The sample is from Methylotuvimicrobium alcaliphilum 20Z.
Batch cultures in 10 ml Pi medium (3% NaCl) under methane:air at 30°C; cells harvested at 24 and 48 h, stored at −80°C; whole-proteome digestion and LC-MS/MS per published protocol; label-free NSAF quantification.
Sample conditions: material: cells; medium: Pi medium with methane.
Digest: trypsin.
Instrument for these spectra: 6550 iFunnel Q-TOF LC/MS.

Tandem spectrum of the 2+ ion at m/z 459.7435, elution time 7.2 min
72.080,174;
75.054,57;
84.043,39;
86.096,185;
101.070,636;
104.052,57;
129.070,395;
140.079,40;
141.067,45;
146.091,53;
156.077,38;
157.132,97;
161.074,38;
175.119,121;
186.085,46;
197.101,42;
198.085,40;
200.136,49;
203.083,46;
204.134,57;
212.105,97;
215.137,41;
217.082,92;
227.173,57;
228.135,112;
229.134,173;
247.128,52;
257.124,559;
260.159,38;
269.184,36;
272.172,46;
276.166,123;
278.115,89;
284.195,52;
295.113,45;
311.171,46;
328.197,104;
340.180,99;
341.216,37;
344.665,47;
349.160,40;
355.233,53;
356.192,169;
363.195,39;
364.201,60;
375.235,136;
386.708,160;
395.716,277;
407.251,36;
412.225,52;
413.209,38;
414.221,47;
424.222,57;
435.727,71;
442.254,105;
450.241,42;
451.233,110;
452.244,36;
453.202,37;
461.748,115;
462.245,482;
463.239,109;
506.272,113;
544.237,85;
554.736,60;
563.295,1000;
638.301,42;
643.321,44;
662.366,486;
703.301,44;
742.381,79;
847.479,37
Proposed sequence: AGQVGMVTR 99%
Mods: none
Theoretical neutral mass: 917.4753 Da
Mass error: -3.1 ppm
Taxon: Methylotuvimicrobium alcaliphilum
Neutral mass: 917.472 Da
Fragment ions:
  72.08 Imm-V
  101.07 a2
  104.05 Imm-M
  175.12 y1
  228.14 int(QV)
  257.12 b3
  276.17 y2
  328.20 a4
  356.19 b4
  375.24 y3
  386.71 y7-H2O++
  395.72 y7++
  413.21 b5
  424.22 y8++
  451.23 parent-NH3++
  506.27 y4
  563.30 y5
  643.32 b7
  662.37 y6